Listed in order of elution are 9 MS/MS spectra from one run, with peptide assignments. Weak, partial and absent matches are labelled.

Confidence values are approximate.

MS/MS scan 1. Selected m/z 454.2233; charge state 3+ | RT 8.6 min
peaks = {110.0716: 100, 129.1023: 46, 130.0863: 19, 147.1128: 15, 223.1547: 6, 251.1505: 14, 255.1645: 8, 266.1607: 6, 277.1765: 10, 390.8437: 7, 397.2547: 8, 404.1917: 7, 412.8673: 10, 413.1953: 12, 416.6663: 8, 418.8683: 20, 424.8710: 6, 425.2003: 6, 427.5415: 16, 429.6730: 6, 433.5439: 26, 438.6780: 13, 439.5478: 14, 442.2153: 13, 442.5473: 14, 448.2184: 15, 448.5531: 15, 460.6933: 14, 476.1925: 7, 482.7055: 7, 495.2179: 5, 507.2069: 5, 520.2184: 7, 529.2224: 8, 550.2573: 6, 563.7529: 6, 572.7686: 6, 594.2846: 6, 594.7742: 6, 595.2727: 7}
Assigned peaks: [(147.1128, "y(1)+"), (397.2547, "y(3)+"), (266.1607, "b(2)+"), (482.7055, "b(8)++"), (129.1023, "y(1)-H2O+"), (130.0863, "y(1)-NH3+"), (448.2184, "precursor-H2O+++"), (110.0716, "imm. H"), (448.5531, "precursor-H2O+++ isotope")]
Top hit: HKTTITEDHLK + a calcium ion in place of two protons (+37.947 Da) (site open), probability 0.40

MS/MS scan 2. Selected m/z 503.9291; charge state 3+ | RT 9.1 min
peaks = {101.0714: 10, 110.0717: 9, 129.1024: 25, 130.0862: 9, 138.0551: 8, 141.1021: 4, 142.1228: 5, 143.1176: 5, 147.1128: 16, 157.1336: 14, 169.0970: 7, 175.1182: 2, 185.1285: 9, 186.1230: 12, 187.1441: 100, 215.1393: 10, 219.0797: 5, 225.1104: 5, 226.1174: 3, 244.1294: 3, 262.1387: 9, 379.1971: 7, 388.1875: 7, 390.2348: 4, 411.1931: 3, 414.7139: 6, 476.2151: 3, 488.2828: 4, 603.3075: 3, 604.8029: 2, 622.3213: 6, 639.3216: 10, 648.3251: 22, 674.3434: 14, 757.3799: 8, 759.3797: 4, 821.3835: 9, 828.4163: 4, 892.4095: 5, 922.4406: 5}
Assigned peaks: [(147.1128, "y(1)+"), (262.1387, "y(2)+"), (390.2348, "y(3)+"), (622.3213, "y(5)+"), (759.3797, "y(6)+"), (922.4406, "y(7)+"), (604.8029, "y(9)++"), (648.3251, "y(10)++"), (215.1393, "b(2)+"), (129.1024, "y(1)-H2O+"), (130.0862, "y(1)-NH3+"), (244.1294, "y(2)-H2O+"), (639.3216, "y(10)-H2O++"), (187.1441, "a(2)+"), (476.2151, "int(TMKD)"), (110.0717, "imm. H")]
Top hit: TISTK(+57.02)YHTMKDK, probability 0.75

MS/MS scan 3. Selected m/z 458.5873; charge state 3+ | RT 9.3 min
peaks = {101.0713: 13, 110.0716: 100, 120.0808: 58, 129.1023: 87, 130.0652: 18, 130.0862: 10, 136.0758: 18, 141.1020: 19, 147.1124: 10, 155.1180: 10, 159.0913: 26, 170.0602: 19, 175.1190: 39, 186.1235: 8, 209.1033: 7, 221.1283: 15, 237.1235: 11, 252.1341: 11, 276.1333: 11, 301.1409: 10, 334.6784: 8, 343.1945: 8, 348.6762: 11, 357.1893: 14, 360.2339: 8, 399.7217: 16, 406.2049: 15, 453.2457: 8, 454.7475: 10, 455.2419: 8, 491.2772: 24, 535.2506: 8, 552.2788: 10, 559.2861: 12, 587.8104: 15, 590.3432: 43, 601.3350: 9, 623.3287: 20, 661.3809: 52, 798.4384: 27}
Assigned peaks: [(175.1190, "y(1)+"), (360.2339, "y(2)+"), (491.2772, "y(3)+"), (590.3432, "y(4)+"), (661.3809, "y(5)+"), (798.4384, "y(6)+"), (399.7217, "y(6)++"), (587.8104, "y(9)++"), (623.3287, "y(10)++"), (357.1893, "b(6)++"), (455.2419, "y(7)-NH3++"), (559.2861, "b(5)-NH3+"), (348.6762, "b(6)-NH3++"), (209.1033, "int(HA)"), (276.1333, "int(FQ)"), (101.0713, "imm. Q"), (110.0716, "imm. H"), (120.0808, "imm. F")]
Top hit: KATFQHAVMK(+57.02)R, probability 0.75

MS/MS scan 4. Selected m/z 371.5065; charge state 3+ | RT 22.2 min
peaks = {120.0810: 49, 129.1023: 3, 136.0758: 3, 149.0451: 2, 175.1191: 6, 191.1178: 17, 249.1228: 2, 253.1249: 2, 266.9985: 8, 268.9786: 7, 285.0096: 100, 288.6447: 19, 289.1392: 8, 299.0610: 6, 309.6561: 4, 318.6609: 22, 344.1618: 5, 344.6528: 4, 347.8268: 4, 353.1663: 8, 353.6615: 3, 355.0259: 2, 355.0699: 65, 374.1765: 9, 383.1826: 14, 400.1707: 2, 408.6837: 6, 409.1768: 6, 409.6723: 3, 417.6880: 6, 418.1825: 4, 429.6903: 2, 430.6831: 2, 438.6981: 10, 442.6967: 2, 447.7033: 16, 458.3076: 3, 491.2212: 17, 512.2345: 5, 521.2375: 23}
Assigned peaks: nothing assigned
Top hit: unidentified

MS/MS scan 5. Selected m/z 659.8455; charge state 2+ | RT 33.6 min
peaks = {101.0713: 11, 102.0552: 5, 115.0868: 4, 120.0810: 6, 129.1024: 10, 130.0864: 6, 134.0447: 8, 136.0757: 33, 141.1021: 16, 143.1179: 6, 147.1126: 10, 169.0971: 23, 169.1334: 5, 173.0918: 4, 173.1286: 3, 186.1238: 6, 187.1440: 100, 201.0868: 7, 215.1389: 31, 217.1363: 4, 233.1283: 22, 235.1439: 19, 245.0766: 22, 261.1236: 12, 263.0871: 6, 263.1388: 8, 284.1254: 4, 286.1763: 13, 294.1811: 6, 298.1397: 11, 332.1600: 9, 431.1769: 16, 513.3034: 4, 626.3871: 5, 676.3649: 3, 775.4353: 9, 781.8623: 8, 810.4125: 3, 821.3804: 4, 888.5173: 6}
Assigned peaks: [(134.0447, "y(1)+"), (263.0871, "y(2)+"), (431.1769, "y(4)+"), (263.1388, "b(2)+"), (676.3649, "b(5)+"), (775.4353, "b(6)+"), (888.5173, "b(7)+"), (245.0766, "y(2)-H2O+"), (235.1439, "a(2)+"), (298.1397, "int(PAE)"), (513.3034, "int(LDK(+57.02)V)"), (102.0552, "imm. E"), (136.0757, "imm. Y")]
Top hit: VYLDK(+57.02)VLPAED, probability 0.70

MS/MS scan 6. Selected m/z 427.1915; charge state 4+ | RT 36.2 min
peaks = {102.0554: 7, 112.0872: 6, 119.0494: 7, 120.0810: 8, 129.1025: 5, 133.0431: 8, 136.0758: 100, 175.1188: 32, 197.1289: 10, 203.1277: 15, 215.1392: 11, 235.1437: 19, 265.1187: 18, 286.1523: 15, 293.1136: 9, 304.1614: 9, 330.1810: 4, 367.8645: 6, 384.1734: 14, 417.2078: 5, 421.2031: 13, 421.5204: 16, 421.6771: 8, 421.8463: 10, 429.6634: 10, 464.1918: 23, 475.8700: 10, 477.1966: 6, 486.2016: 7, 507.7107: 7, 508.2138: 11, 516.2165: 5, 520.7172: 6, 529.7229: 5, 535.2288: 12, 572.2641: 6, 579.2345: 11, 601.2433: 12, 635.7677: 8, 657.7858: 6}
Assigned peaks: [(175.1188, "y(1)+"), (304.1614, "y(2)+"), (464.1918, "y(3)+"), (535.2288, "y(4)+"), (508.2138, "y(8)++"), (601.2433, "y(10)++"), (657.7858, "y(11)++"), (286.1523, "y(2)-H2O+"), (235.1437, "a(2)+"), (197.1289, "int(TL-H2O)"), (215.1392, "int(TL)"), (265.1187, "int(YE-CO)"), (293.1136, "int(YE)"), (102.0554, "imm. E"), (112.0872, "imm. R-NH3"), (133.0431, "imm. C(cam)"), (136.0758, "imm. Y")]
Top hit: VYEIGEEVTLAC(+57.02)ER with a calcium ion in place of two protons (+37.947 Da); the site is not settled, probability 0.90

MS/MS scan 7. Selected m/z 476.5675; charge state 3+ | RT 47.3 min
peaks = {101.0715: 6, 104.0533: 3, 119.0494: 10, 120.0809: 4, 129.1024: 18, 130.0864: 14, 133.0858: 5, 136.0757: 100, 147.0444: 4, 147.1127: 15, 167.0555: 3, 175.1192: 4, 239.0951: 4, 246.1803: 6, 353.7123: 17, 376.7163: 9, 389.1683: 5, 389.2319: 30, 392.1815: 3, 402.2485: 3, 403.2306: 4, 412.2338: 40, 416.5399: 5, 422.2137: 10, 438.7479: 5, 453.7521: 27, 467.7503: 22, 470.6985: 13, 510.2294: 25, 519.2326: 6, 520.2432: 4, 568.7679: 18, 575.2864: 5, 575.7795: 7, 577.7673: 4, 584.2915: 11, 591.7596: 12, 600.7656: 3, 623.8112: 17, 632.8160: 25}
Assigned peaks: [(147.1127, "y(1)+"), (246.1803, "y(2)+"), (584.2915, "y(9)++"), (632.8160, "y(10)++"), (422.2137, "y(10)+++"), (129.1024, "y(1)-H2O+"), (130.0864, "y(1)-NH3+"), (575.2864, "y(9)-H2O++"), (575.7795, "y(9)-NH3++"), (623.8112, "y(10)-H2O++"), (136.0757, "imm. Y")]
Top hit: YPWNIVEIEVK with a calcium ion in place of two protons (+37.947 Da); the site is not settled, probability 0.40

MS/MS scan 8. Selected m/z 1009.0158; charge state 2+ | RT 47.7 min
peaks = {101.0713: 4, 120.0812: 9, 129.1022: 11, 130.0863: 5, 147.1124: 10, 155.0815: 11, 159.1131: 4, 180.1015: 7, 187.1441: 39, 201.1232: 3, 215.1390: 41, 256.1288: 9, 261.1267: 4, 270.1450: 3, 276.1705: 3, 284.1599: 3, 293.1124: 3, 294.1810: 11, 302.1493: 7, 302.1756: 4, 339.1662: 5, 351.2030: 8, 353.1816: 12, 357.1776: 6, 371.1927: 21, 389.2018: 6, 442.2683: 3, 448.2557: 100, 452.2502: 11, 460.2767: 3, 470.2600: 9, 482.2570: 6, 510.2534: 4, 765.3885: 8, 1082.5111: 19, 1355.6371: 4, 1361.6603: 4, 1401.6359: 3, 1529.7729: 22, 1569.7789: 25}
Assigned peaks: [(147.1124, "y(1)+"), (294.1810, "y(2)+"), (351.2030, "y(3)+"), (448.2557, "y(4)+"), (1361.6603, "y(13)+"), (1529.7729, "y(15)+"), (765.3885, "y(15)++"), (215.1390, "b(2)+"), (302.1756, "b(3)+"), (389.2018, "b(4)+"), (1569.7789, "b(16)+"), (129.1022, "y(1)-H2O+"), (130.0863, "y(1)-NH3+"), (276.1705, "y(2)-H2O+"), (284.1599, "b(3)-H2O+"), (371.1927, "b(4)-H2O+"), (470.2600, "b(5)-H2O+"), (187.1441, "a(2)+"), (155.0815, "int(PG)"), (201.1232, "int(IS)"), (302.1493, "int(PGF)"), (120.0812, "imm. F")]
Top hit: TISSVPAGSSLTLAFDPGFK with a sodium ion in place of a proton (+21.982 Da) (unlocalised), probability 0.40

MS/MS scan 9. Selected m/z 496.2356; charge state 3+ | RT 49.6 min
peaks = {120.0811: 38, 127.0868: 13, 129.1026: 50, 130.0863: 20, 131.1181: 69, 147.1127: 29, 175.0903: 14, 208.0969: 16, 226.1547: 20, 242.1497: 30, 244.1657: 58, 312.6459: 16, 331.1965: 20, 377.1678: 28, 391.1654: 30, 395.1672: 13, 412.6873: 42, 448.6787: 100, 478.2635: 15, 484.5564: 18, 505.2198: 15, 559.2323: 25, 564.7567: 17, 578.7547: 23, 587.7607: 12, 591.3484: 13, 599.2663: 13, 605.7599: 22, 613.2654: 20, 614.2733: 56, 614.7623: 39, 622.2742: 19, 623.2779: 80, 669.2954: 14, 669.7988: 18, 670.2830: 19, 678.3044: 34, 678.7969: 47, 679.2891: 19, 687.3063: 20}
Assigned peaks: [(147.1127, "y(1)+"), (244.1657, "y(2)+"), (331.1965, "y(3)+"), (478.2635, "y(4)+"), (591.3484, "y(5)+"), (587.7607, "y(10)++"), (623.2779, "y(11)++"), (687.3063, "y(12)++"), (242.1497, "b(2)+"), (129.1026, "y(1)-H2O+"), (130.0863, "y(1)-NH3+"), (226.1547, "y(2)-H2O+"), (578.7547, "y(10)-H2O++"), (614.2733, "y(11)-H2O++"), (614.7623, "y(11)-NH3++"), (678.3044, "y(12)-H2O++"), (678.7969, "y(12)-NH3++"), (120.0811, "imm. F")]
Top hit: LQAMGLEDLFSPK plus a calcium ion in place of two protons (+37.947 Da), site not determined, probability 0.90

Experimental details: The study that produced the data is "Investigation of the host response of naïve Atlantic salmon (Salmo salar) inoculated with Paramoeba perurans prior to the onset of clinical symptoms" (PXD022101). Species sampled: Salmo salar. Conditions of this sample: material: blood serum. The digest was prepared with trypsin. The fragmentation method was HCD, and the measurements were made on Q Exactive.